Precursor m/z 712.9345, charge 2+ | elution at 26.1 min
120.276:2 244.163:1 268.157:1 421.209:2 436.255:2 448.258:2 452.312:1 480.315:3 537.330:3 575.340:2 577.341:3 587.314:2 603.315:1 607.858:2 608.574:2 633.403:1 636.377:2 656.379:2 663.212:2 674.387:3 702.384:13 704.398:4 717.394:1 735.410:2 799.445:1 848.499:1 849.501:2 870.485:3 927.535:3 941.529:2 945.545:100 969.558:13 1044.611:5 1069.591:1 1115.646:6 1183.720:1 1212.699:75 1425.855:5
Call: IVPAVPLASPHVPK - 99%
Modified residues: none | Elemental formula: C68H113N17O16 | Calculated mass: 1423.8551 Da | Matched intensity: 72% | Cleavages seen: 8 of 13 | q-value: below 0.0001 | Taxon: Periconia digitata | Measured neutral mass: 1423.854 Da | Residues the ladder does not order: I1-V2, A8-S9, P10-V12, P13-K14
Fragment assignments:
120.276 2 ?
244.163 1 y2+
268.157 1 ?
421.209 2 ?
436.255 2 ?
448.258 2 ?
452.312 1 ?
480.315 3 b5+
537.330 3 ?
575.340 2 ?
577.341 3 y5+
587.314 2 ?
603.315 1 ?
607.858 2 ?
608.574 2 ?
633.403 1 ?
636.377 2 ?
656.379 2 ?
663.212 2 ?
674.387 3 ?
702.384 13 ?
704.398 4 ?
717.394 1 y7-H2O+
735.410 2 y7+
799.445 1 ?
848.499 1 y8+
849.501 2 ?
870.485 3 ?
927.535 3 y9-H2O+
941.529 2 ?
945.545 100 y9+
969.558 13 ?
1044.611 5 y10+
1069.591 1 ?
1115.646 6 y11+
1183.720 1 ?
1212.699 75 y12+
1425.855 5 ?

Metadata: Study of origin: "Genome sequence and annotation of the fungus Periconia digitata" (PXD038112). The material is from Periconia digitata. Conditions of this sample: strain: Y3 (CNCM I-4278); material: mycelium. The protein sample was treated with trypsin for digestion. MS instrument: timsTOF Pro.